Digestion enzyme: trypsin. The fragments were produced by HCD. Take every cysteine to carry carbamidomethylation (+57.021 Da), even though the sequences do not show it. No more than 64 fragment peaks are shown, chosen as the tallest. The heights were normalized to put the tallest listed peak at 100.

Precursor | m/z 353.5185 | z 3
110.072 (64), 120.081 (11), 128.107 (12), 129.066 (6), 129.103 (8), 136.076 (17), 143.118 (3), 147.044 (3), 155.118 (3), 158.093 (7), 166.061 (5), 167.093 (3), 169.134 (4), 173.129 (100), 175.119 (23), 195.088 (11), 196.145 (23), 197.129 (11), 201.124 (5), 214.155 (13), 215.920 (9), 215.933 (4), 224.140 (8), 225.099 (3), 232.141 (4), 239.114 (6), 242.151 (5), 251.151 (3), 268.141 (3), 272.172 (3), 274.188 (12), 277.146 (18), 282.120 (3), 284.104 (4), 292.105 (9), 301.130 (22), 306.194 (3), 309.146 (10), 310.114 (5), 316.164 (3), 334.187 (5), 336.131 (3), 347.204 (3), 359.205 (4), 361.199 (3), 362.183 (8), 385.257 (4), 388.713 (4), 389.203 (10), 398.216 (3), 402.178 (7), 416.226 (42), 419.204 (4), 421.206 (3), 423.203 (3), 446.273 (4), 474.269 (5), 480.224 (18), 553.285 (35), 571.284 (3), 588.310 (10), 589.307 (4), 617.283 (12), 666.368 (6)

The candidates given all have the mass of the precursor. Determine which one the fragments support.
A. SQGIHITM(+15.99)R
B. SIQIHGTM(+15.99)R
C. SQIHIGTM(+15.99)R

B: SIQIHGTM(+15.99)R. Count of matched b and y ions: 2 for A, 6 for B and 3 for C.

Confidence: 95%
Assigned peaks: y1 (175.119); y3 (423.203); y4 (480.224); y5 (617.283); y5++ (309.146); b2 (201.124); y1-NH3 (158.093); y3-CH4SO (359.205); y4-CH4SO (416.226); y5-CH4SO (553.285); y5-CH4SO++ (277.146); y6-CH4SO (666.368); y7-NH3++ (421.206); a2 (173.129); immonium H (110.072)